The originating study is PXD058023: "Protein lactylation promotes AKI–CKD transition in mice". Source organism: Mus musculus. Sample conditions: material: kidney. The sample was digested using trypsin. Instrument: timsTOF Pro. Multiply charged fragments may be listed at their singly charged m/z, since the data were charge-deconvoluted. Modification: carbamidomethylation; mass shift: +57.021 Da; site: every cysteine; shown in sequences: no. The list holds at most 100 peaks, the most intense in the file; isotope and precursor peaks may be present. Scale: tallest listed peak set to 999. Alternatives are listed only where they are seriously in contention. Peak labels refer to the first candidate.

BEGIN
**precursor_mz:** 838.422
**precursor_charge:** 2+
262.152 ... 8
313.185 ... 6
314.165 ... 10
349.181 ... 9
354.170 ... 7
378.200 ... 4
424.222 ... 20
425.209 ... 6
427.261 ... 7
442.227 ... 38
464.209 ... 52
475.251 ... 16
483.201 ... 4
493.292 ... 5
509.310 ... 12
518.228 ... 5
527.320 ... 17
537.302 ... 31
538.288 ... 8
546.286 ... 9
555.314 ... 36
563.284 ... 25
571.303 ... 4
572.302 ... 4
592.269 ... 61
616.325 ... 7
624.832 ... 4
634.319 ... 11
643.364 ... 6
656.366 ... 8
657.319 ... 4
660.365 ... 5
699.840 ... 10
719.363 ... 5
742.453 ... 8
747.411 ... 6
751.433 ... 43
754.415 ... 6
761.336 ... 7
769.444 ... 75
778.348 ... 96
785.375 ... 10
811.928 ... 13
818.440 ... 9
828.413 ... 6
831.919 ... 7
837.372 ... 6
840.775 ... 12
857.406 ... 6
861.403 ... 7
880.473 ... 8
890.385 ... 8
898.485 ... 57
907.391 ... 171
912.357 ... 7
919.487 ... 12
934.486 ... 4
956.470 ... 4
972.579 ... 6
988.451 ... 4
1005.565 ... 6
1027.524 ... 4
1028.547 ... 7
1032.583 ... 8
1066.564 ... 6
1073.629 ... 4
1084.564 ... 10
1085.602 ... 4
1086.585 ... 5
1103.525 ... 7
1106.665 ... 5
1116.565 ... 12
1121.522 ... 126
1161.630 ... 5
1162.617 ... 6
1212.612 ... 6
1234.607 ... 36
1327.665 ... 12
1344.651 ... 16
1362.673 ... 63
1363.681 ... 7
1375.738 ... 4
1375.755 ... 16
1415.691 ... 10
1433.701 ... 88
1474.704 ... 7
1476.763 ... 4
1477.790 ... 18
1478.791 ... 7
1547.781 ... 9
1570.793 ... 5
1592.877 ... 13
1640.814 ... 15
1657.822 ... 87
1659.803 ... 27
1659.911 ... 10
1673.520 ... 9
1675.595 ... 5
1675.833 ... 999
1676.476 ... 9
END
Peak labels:
262.152 → y2
349.181 → y3
464.209 → y4
592.269 → y5
778.348 → y6
907.391 → y7
1121.522 → y8
1234.607 → y9
1362.673 → y10
1433.701 → y11
442.227 → b4
555.314 → b5
769.444 → b6
898.485 → b7
1084.564 → b8
1327.665 → b10
1344.651 → y10-H2O
1415.691 → y11-H2O
424.222 → b4-H2O
537.302 → b5-H2O
538.288 → b5-NH3
751.433 → b6-H2O
880.473 → b7-H2O
1066.564 → b8-H2O
527.320 → a5
1675.833 → p
313.185 → internal-LAQ
1363.681 → y10 13C
Proposed sequence: ELAQLK(+86.04)EWQDSSR
Confidence in the match: 0.90
Not ruled out: n/a
Molecular formula: C72H114N20O26
Theoretical neutral mass: 1674.8213 Da
Matched intensity: 76%
Bond coverage: 10 of 12
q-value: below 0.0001
Source protein: Golgb1 protein (Golgb1, B2RWW2)
Precursor neutral mass: 1674.829 Da
Residues the ladder does not order: E1-L2, S12-R13